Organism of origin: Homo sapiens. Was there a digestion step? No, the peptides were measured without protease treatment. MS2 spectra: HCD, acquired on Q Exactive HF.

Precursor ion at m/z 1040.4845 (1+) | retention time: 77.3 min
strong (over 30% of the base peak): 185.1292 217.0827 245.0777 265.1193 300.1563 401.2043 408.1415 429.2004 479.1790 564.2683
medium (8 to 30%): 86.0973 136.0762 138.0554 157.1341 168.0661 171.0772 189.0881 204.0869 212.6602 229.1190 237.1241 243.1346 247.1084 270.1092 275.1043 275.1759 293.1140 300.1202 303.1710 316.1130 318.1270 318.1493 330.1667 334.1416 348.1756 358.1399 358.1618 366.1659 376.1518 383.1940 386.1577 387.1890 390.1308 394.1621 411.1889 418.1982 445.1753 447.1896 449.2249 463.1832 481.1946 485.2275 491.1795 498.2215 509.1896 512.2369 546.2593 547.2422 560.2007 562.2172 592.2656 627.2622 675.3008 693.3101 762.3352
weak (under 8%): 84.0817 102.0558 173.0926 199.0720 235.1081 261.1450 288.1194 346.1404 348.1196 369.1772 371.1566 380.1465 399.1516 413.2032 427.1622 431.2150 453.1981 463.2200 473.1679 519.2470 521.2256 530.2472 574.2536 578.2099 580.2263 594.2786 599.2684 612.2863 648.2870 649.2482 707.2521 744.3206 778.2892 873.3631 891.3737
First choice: ALDEYTSEL
Est. probability: 99%
Modified residues: none
Chemical formula: C45H69N9O19
Theoretical neutral mass: 1039.4710 Da
Error: +6.0 ppm
Backbone bonds with an ion: 6 of 8
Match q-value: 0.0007
Protein: Inositol-3-phosphate synthase 1 (ISYNA1, Q9NPH2)
Location: 395-403
Neutral mass: 1039.477 Da
Assigned peaks:
- L/I immonium, 86.10
- E immonium, 102.06
- Y immonium, 136.08
- a(2), 157.13
- b(2), 185.13
- y(2)-H2O, 243.13
- y(2), 261.15
- b(3), 300.16
- y(3)-H2O, 330.17
- y(3), 348.18
- internal LDE, 358.16
- internal EYT-H2O, 376.15
- internal DEY-H2O, 390.13
- internal EYT, 394.16
- a(4), 401.20
- internal DEY, 408.14
- b(4)-H2O, 411.19
- b(4), 429.20
- y(4)-H2O, 431.22
- y(4), 449.22
- internal EYTS, 481.19
- internal DEYT, 509.19
- internal LDEY, 521.23
- a(5), 564.27
- b(5)-H2O, 574.25
- b(5), 592.27
- y(5)-H2O, 594.28
- y(5), 612.29
- b(6)-H2O, 675.30
- b(6), 693.31
- b(7)-H2O, 762.34
- b(8)-H2O, 891.37